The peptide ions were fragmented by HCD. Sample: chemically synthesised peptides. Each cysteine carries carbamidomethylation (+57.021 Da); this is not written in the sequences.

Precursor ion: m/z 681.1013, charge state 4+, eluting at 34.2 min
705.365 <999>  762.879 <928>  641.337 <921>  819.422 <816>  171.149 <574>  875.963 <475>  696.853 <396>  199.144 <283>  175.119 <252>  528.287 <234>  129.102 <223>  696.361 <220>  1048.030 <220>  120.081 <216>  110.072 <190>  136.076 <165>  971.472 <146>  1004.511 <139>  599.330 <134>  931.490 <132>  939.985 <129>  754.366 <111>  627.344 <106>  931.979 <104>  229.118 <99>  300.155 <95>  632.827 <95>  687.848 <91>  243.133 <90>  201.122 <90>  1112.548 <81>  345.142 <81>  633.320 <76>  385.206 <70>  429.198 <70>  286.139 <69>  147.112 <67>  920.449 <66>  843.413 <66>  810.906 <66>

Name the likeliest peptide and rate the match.
VVADLESEQLLDQPESRNVSTVHR (confident)

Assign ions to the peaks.
| m/z | ion |
|---|---|
| 110.072 | imm(H) |
| 171.149 | a2+ |
| 175.119 | y1+ |
| 199.144 | b2+ |
| 201.122 | internal TV |
| 229.118 | internal DL |
| 243.133 | internal LE |
| 286.139 | internal VAD |
| 300.155 | internal ADL |
| 345.142 | internal SEQ |
| 385.206 | b4+ |
| 429.198 | internal ADLE |
| 528.287 | y9++ |
| 599.330 | y5+ |
| 627.344 | b6+ |
| 632.827 | y11-NH3++ |
| 641.337 | y11++ |
| 696.361 | b7-H2O+ |
| 696.853 | y12-NH3++ |
| 705.365 | y12++ |
| 754.366 | y13-NH3++ |
| 762.879 | y13++ |
| 810.906 | y14-NH3++ |
| 819.422 | y14++ |
| 843.413 | b8+ |
| 875.963 | y15++ |
| 931.490 | y16-NH3++ |
| 939.985 | y16++ |
| 971.472 | b9+ |
| 1004.511 | y17++ |
| 1048.030 | y18++ |
| 1112.548 | y19++ |

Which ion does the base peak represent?
For m/z 705.365, the assignment is y12++: the last 12 residues (QPESRNVSTVHR), charge 2+.

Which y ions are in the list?
y1, y5, y9, y11, y12, y13, y14, y15, y16, y17, y18 and y19.

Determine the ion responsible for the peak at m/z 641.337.
The annotation at m/z 641.337 is y11++, which stands for the last 11 residues (PESRNVSTVHR), charge 2+.

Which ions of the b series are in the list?
b2, b4, b6, b8 and b9.